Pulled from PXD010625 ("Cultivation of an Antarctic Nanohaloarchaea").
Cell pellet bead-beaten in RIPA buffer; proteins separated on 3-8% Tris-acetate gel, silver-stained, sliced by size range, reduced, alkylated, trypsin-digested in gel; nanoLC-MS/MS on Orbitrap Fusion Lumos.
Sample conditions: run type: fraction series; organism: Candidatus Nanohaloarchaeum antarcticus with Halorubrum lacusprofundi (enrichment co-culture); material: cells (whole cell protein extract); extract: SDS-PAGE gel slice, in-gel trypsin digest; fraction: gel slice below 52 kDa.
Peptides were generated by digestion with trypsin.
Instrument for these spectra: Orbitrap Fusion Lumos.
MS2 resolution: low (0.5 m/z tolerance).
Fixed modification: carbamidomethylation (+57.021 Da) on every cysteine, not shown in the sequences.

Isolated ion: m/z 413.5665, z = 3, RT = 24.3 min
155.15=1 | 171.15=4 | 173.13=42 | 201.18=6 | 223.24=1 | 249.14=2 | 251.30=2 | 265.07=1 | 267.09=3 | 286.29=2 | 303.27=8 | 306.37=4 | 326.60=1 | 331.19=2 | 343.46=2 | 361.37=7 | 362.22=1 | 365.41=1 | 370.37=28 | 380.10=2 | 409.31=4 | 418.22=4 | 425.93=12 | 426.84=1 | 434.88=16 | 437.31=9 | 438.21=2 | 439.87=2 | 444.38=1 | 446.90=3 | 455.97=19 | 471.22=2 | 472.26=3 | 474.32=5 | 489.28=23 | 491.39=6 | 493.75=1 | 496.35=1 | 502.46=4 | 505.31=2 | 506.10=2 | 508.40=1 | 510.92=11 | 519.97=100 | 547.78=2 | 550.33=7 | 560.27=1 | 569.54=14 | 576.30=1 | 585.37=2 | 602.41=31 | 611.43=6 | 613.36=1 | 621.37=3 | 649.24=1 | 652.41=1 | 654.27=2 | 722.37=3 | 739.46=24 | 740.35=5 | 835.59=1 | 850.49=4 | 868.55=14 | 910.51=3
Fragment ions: 303.27 [y2 +RK], 418.22 [y3 +D], 489.28 [y4 +A], 602.41 [y5 +L], 739.46 [y6 +H], 370.37 [y6^2], 868.55 [y7 +E], 434.88 [y7^2], 491.39 [y8^2 +I], 519.97 [y9^2 +G], 569.54 [y10^2 +V], 201.18 [b2 +TV], 471.22 [y4-H2O], 472.26 [y4-NH3], 850.49 [y7-H2O], 425.93 [y7-H2O^2], 510.92 [y9-H2O^2], 173.13 [a2], 740.35 [y6 M+1]
Likeliest peptide: TVGIEHLADRK [confident]
Monoisotopic mass: 1237.6779 Da
Precursor error: -0.2 ppm
Observed mass: 1237.678 Da